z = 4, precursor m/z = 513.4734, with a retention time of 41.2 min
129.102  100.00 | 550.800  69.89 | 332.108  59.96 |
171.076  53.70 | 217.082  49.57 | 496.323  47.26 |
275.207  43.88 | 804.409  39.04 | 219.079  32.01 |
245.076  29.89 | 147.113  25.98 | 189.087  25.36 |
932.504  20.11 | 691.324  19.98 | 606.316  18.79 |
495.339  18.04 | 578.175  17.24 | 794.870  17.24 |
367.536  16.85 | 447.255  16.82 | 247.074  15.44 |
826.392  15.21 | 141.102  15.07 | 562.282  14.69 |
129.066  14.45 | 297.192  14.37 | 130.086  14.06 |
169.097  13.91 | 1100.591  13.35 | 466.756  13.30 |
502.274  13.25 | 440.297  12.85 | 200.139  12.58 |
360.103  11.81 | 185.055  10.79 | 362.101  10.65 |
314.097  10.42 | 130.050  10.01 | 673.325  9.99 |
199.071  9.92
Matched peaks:
| m/z | ion |
|---|---|
| 147.113 | y1 +K |
| 275.207 | y2 +K |
| 447.255 | y4 +GD |
| 562.282 | y5 +N(+0.98) |
| 691.324 | y6 +E |
| 804.409 | y7 +L |
| 932.504 | y8 +K |
| 466.756 | y8^2 |
| 502.274 | y9^2 +A |
| 1100.591 | y10 +P |
| 550.800 | y10^2 |
| 367.536 | y10^3 |
| 794.870 | y14^2 |
| 217.082 | b2 +TD |
| 332.108 | b3 +D |
| 578.175 | b5 +MD |
| 129.102 | y1-H2O |
| 130.086 | y1-NH3 |
| 606.316 | y11-H2O^2 |
| 199.071 | b2-H2O |
| 314.097 | b3-H2O |
| 189.087 | a2 |
| 141.102 | int. PA-CO |
| 169.097 | int. PA |
| 200.139 | int. AK |
| 219.079 | int. DM-CO |
| 245.076 | int. DE |
| 247.074 | int. DM |
| 297.192 | int. PAK |
| 360.103 | int. DED |
| 362.101 | int. DDM |
Best candidate: TDDMDEDEPAKLEN(+0.98)GDKK, probability 0.99
PTMs: deamidation on N14
Elemental formula: C82H131N21O38S
Monoisotopic mass: 2049.8685 Da
Explained intensity: 80%
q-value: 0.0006
Neutral mass: 2049.864 Da

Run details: The material is from Marchantia polymorpha. The peptides result from digestion with trypsin. Fragmentation was carried out by HCD, with Orbitrap Exploris 480 as the instrument.